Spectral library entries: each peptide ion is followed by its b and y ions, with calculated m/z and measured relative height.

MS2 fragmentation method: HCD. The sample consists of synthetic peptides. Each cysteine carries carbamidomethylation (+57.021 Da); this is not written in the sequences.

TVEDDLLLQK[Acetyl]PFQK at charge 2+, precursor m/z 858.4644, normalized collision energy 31
1515.805  0.050 y12 / 1386.763  0.040 y11
1271.736  0.030 y10 / 1197.636  0.010 b10
1156.709  0.060 y9 / 1043.625  0.220 y8
930.541  0.360 y7 / 899.472  0.020 b8
817.457  0.190 y6 / 786.388  0.040 b7
758.406  0.020 y12²⁺ / 689.398  0.350 y5
673.304  0.080 b6 / 560.220  0.090 b5
519.293  1.000 y4 / 445.193  0.070 b4
422.240  0.080 y3 / 330.166  0.060 b3
275.171  0.100 y2 / 201.123  0.260 b2
147.113  0.050 y1

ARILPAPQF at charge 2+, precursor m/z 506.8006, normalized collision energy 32
847.515  0.120 b8 / 622.404  1.000 b6
559.287  0.010 y5 / 551.366  0.020 b5
454.314  0.130 b4 / 391.198  0.190 y3
360.232  0.020 b7²⁺ / 341.230  0.020 b3
311.705  0.020 b6²⁺ / 294.145  0.020 y2
276.187  0.030 b5²⁺ / 228.146  0.020 b2
166.086  0.090 y1

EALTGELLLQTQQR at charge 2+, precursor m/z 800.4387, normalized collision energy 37
1399.790  0.060 y12 / 1286.706  0.580 y11
1185.659  0.830 y10 / 1128.637  0.220 y9
999.595  0.640 y8 / 886.510  0.850 y7
773.426  1.000 y6 / 714.367  0.060 b7
660.342  0.650 y5 / 601.283  0.080 b6
532.284  0.430 y4 / 472.240  0.070 b5
431.236  0.160 y3 / 415.219  0.050 b4
314.171  0.130 b3 / 303.178  0.140 y2
201.087  0.650 b2 / 175.119  0.280 y1

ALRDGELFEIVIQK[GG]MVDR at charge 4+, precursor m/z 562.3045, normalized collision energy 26
1144.600  0.040 b10 / 1102.604  0.080 y8
1031.516  0.240 b9 / 1003.535  0.220 y7
902.473  0.260 b8 / 890.451  0.240 y6
802.945  0.050 y12²⁺ / 762.393  0.200 y5
755.405  1.000 b7 / 746.403  0.440 y11²⁺
742.909  0.050 b13²⁺ / 725.725  0.020 y17³⁺
688.030  0.040 y16³⁺ / 672.869  0.630 y10²⁺
642.321  0.680 b6 / 622.338  0.070 b11²⁺
608.348  0.620 y9²⁺ / 572.803  0.140 b10²⁺
551.805  0.580 y8²⁺ / 535.632  0.030 y12³⁺
520.255  0.250 y4 / 516.261  0.290 b9²⁺
502.271  0.500 y7²⁺ / 497.938  0.290 y11³⁺
451.740  0.160 b8²⁺ / 445.729  0.140 y6²⁺
405.901  0.020 y9³⁺ / 389.214  0.170 y3
381.700  0.150 y5²⁺ / 378.206  0.130 b7²⁺
368.206  0.020 y8³⁺ / 321.664  0.080 b6²⁺
290.146  0.110 y2 / 185.128  0.040 b2
175.119  0.050 y1